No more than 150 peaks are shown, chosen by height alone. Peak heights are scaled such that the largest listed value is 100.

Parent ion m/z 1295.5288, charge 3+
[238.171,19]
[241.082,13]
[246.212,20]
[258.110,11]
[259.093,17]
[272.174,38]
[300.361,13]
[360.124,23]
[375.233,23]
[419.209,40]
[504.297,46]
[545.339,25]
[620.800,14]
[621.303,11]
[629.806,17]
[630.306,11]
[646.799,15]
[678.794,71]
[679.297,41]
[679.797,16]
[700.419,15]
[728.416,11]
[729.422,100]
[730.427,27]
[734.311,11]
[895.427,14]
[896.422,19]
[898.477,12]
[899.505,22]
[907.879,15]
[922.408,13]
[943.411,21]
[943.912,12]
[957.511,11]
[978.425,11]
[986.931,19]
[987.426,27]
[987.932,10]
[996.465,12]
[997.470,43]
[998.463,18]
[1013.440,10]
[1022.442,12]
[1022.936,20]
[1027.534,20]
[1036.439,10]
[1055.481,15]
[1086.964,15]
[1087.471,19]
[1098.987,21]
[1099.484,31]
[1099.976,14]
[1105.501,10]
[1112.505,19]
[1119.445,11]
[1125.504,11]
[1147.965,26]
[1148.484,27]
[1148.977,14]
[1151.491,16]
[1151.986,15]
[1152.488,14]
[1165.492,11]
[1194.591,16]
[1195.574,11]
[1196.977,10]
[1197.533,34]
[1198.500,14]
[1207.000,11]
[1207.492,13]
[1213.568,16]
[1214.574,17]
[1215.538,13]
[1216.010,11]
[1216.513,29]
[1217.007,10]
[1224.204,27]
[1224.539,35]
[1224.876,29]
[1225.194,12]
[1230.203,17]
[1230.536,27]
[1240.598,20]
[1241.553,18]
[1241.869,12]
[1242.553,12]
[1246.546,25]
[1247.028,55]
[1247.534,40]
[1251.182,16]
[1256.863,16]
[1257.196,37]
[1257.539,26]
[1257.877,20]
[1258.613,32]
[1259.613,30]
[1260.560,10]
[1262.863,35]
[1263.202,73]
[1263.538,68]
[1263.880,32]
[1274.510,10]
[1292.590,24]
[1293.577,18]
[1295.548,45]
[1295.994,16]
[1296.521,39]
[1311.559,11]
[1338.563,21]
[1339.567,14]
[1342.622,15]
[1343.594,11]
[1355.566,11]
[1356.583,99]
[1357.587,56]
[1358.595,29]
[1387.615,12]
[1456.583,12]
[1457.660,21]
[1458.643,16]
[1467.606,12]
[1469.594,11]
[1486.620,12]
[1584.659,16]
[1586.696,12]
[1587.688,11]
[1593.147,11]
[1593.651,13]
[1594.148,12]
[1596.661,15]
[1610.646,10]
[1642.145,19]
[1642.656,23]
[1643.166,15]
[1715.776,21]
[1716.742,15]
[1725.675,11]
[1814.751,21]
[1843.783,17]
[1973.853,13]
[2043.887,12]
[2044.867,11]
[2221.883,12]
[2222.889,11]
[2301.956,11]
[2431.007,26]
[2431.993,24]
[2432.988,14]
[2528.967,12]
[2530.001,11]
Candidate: IK(+4.03)EEPVS(+79.97)EEGEEDEEQEAEEEPM(+15.99)DTS(+79.97)PSGLHSK(+4.03) [very strong]
PTMs: a SILAC label on K2, phosphorylation on S7, oxidation on M23, phosphorylation on S26 and a SILAC label on K33 | Bond coverage: 16 of 32 | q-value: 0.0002 | Protein: DNA-directed RNA polymerase III subunit RPC5 (POLR3E, Q9NVU0) | Neutral mass: 3883.565 Da | Order not shown by the fragments: I1-K2, P5-V6, S7-E8, G10-E11, E12-E15, Q16-E17, A18-E21, P22-M23, P27-S28, G29-L30, S32-K33
Peak identities: y2 = 238.17; y3 = 375.23; y5 = 545.34; y7 = 729.42; y8 = 896.42; y9 = 997.47; y10 = 1112.51; y12 = 1356.58; y12++ = 678.79; y16 = 1814.75; y16++ = 907.88; y18++ = 1036.44; b2 = 246.21; b4 = 504.30; b6 = 700.42; b8 = 996.47; b9 = 1125.50; b11 = 1311.56; b21 = 2528.97; y12-H3PO4 = 1258.61; y12-CH4SO = 1292.59; y12-H2O = 1338.56; y12-H3PO4++ = 629.81; y12-CH4SO++ = 646.80; y13-H2O = 1467.61; y13-H2O++ = 734.31; y14-H2O = 1596.66; y29-H3PO4++ = 1642.15; b8-H3PO4 = 898.48; b9-H3PO4 = 1027.53; b12-H3PO4 = 1342.62; b13-H3PO4 = 1457.66; b14-H3PO4 = 1586.70; b16-H3PO4++ = 922.41; b17-H3PO4++ = 986.93; b18-H3PO4 = 2043.89; b18-H3PO4++ = 1022.44; b19-H3PO4++ = 1086.96; b20-H3PO4 = 2301.96; b20-H3PO4++ = 1151.49; b21-H3PO4 = 2431.01; b21-H3PO4++ = 1216.01; prec-H3PO4+++ = 1262.86; int. EE-H2O = 241.08; int. EQ = 258.11; int. EE = 259.09; int. PM(+15.99)D = 360.12; y12-H3PO4++ isotope = 630.31; y12++ isotope = 679.30; y12++ 2nd isotope = 679.80; y7 isotope = 730.43; b17-H3PO4++ isotope = 987.43; b17-H3PO4++ 2nd isotope = 987.93; b18-H3PO4++ isotope = 1022.94; b19-H3PO4++ isotope = 1087.47; b20-H3PO4++ isotope = 1151.99; b20-H3PO4++ 2nd isotope = 1152.49; b21-H3PO4++ isotope = 1216.51; b21-H3PO4++ 2nd isotope = 1217.01; y12-H3PO4 isotope = 1259.61; prec-H3PO4+++ isotope = 1263.20; prec-H3PO4+++ 2nd isotope = 1263.54; prec-H3PO4+++ 3rd isotope = 1263.88; y12-H2O isotope = 1339.57; y12 isotope = 1357.59; y12 2nd isotope = 1358.60; b14-H3PO4 isotope = 1587.69; y29-H3PO4++ isotope = 1642.66; y29-H3PO4++ 2nd isotope = 1643.17; b21-H3PO4 isotope = 2431.99; b21-H3PO4 2nd isotope = 2432.99

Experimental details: Source organism: Homo sapiens. Sample details: strain: Jurkat (CD22BBz CAR clone) co-incubated with NALM6; material: cells; time: 15 min co-incubation; extract: phosphopeptides (TiO2 and Fe-NTA enrichment); fraction: high pH fraction 6. For digestion, trypsin was used. MS2 spectra: HCD, acquired on Q Exactive HF-X.